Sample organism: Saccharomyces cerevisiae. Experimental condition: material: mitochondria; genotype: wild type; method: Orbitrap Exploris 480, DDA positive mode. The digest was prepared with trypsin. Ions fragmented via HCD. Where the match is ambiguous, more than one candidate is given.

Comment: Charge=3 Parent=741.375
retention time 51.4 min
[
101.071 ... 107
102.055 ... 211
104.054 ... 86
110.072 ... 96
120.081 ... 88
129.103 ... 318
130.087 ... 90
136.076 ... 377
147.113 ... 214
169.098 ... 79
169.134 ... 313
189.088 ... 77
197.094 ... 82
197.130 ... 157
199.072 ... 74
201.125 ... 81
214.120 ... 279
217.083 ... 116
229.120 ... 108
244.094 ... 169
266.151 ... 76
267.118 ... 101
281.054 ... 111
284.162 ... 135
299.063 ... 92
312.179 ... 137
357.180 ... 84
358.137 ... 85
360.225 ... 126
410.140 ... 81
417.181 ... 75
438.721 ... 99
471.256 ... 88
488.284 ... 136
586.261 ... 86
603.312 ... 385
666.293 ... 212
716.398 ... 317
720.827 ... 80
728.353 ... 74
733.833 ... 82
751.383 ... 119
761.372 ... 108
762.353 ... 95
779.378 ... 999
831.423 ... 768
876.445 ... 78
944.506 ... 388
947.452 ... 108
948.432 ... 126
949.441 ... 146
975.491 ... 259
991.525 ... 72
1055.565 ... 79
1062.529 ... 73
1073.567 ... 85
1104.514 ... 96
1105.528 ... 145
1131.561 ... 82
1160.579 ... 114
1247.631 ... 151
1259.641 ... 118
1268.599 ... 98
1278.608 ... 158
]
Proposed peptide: KYMDQLPVSSELDIDQNVK
How sure: 99%
PTMs: none
Chemical formula: C96H156N24O34S
Share of listed intensity explained: 77%
Cleavages seen: 12 of 18
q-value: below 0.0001
Protein: Altered inheritance of mitochondria protein 41, mitochondrial (AIM41, Q12032)
Position in protein: 114-132
Organism: Saccharomyces cerevisiae
Residues whose order the peaks leave open: K1-Q5, S10-E11, N17-V18
Peak labels: 101.071 [imm. Q], 102.055 [imm. E], 104.054 [imm. M], 129.103 [y1-18], 130.087 [y1-17], 136.076 [imm. Y], 147.113 [y1], 169.134 [int(PV-28)], 189.088 [int(SE-28)], 197.130 [int(PV)], 199.072 [int(SE-18)], 201.125 [int(LD-28)], 214.120 [int(NV)], 217.083 [int(SE)], 229.120 [int(LD)], 244.094 [int(DQ)], 266.151 [int(PVS-18)], 284.162 [int(PVS)], 357.180 [int(DQL)], 358.137 [int(DQN)], 360.225 [y3], 410.140 [int(YMD)], 438.721 [b7^2], 471.256 [y4-17], 488.284 [y4], 603.312 [y5], 666.293 [b5], 716.398 [y6], 751.383 [a6], 761.372 [b6-18], 762.353 [b6-17], 779.378 [b6], 831.423 [y7], 944.506 [y8], 975.491 [b8], 1062.529 [b9], 1131.561 [b10-18], 1160.579 [y10], 1247.631 [y11], 1278.608 [b11]